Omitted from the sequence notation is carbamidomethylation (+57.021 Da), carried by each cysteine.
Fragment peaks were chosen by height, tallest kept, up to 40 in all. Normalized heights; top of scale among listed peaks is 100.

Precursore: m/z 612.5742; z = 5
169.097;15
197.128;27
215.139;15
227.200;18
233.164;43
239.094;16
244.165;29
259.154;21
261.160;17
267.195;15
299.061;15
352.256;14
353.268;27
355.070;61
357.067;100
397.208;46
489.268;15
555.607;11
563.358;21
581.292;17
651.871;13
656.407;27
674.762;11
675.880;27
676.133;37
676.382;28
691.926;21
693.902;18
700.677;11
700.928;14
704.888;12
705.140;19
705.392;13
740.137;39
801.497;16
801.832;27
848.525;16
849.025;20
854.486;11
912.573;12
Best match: IFPALDPSPVVVKSLLASVGNRLILSKPK, very likely, 90%
Molecular formula: C143H244N36O37 | Monoisotopic mass: 3057.8318 Da | Explained intensity: 39% | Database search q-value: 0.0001
Marked peaks: 244.17 -> y2, 563.36 -> y10^2+, 656.41 -> y12^2+, 691.93 -> y13^2+, 848.53 -> y16^2+, 912.57 -> y17^2+, 674.76 -> y19^3+, 740.14 -> y21^3+, 801.50 -> y23^3+, 261.16 -> b2, 233.16 -> a2, 397.21 -> internal PALD, 581.29 -> internal PALDPS, 801.83 -> y23^3+ M+1, 849.03 -> y16^2+ M+1

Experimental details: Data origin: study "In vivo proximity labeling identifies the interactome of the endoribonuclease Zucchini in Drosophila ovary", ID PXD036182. The sample was prepared from Drosophila melanogaster. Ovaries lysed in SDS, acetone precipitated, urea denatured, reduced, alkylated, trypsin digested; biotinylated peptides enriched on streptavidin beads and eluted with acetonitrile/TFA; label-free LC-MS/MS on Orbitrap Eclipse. Recorded for this sample: material: ovary; genotype: transgenic Zucchini-TurboID; treatment: bait: Zucchini-TurboID; extract: streptavidin-enriched biotinylated peptides. Digestion was done with trypsin. Spectra from Orbitrap Eclipse, fragmentation method HCD.